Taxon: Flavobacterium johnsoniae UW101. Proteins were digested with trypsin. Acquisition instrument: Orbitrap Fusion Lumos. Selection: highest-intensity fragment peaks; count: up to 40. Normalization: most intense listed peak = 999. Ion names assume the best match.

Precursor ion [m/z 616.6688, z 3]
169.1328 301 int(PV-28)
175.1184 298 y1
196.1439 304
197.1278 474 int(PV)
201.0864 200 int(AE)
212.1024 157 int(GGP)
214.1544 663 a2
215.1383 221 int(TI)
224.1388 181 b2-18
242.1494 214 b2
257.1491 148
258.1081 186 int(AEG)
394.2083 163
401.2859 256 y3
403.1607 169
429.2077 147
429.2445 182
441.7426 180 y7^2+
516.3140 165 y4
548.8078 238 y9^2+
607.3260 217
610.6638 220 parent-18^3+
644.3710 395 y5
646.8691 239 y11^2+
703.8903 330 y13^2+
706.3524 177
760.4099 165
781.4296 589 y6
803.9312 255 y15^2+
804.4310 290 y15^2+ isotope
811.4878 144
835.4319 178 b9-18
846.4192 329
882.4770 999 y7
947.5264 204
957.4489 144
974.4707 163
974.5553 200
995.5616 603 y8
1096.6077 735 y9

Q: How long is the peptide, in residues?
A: The peptide is 17 residues long.

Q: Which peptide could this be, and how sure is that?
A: QIAEGGPVTITHQDIIR [0.99]

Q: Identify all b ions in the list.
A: b2.

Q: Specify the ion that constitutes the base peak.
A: The ion y7 gives the peak at m/z 882.4770; it corresponds to the last 7 residues (THQDIIR), charge 1+.